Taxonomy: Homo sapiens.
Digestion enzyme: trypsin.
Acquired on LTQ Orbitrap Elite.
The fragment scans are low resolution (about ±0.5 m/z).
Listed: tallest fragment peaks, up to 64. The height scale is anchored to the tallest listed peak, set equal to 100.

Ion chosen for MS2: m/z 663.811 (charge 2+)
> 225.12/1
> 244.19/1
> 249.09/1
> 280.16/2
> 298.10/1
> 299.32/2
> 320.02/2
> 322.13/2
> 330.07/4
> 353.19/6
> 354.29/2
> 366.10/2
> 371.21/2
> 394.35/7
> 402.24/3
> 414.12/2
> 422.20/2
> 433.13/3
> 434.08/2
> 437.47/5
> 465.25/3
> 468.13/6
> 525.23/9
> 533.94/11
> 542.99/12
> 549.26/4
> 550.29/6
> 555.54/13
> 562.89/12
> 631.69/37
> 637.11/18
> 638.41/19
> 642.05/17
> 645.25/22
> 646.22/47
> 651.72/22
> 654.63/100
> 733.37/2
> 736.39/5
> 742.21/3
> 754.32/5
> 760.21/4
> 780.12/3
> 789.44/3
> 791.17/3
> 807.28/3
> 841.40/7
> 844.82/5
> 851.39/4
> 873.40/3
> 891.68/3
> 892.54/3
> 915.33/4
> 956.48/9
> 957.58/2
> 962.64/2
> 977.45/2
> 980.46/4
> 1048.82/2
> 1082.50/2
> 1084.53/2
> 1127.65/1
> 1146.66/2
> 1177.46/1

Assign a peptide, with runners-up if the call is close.
1. ELQDSTQMNEK[Label:2H(4)], almost certain

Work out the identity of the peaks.
225.12 -> b2-18 | 280.16 -> y2 | 353.19 -> b3-18 | 371.21 -> b3 | 394.35 -> y3 | 468.13 -> b4-18 | 525.23 -> y4 | 533.94 -> y9-18^2+ | 542.99 -> y9^2+ | 654.63 -> p-18^2+ | 736.39 -> y6-18 | 754.32 -> y6 | 841.40 -> y7 | 915.33 -> b8-18 | 956.48 -> y8 | 957.58 -> y8 iso1 | 1084.53 -> y9

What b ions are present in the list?
b3.

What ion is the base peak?
The ion p-18^2+ accounts for m/z 654.63: the whole peptide after loss of water.

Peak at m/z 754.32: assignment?
The peak at m/z 754.32 is y6: the last 6 residues (TQMNEK), charge 1+.